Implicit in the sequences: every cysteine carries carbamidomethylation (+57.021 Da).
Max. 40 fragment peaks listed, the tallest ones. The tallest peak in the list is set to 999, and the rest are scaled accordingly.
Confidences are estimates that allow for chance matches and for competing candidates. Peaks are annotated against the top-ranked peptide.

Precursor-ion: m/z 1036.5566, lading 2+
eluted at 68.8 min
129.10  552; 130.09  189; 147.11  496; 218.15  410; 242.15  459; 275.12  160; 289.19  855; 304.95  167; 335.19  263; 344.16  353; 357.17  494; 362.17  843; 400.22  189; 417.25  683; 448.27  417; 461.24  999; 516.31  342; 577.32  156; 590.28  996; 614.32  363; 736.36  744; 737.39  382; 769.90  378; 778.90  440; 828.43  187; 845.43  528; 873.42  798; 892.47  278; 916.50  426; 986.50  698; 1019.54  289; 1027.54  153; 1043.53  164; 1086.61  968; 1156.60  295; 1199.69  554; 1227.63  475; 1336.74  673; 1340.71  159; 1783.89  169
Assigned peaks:
129.10,y1-H2O
130.09,y1-NH3
147.11,y1
218.15,y2
242.15,b2
275.12,HH internal
289.19,y3
357.17,b3
400.22,y4-NH3
417.25,y4
516.31,y5
614.32,b11++
736.36,b6
769.90,b14-H2O++
778.90,b14++
828.43,b15++
873.42,b7
892.47,b16++
916.50,y9
986.50,b8
1027.54,precursor-H2O++
1043.53,b9
1086.61,y11
1156.60,b10
1199.69,y12
1227.63,b11
1336.74,y13
1340.71,b12
1783.89,b16
Leading candidate: IQDLEHHLGLALSEVQAAK (confidence 0.99)
Molecular formula: C91H150N26O29; Calculated mass: 2071.1062 Da; Mass error: -3.6 ppm; Explained intensity: 70%; Bond coverage: 14 of 18; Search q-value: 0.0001; Protein: Rab GTPase-activating protein 1 (Rabgap1, A2AWA9); Residues: 1023-1041; Measured neutral mass: 2071.099 Da

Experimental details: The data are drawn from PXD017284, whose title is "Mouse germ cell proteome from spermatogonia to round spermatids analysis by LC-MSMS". Taxonomy: Mus musculus. Sample details: material: male germ cells; fraction: fraction 3. The protease here was trypsin. These are HCD spectra acquired on Q Exactive HF.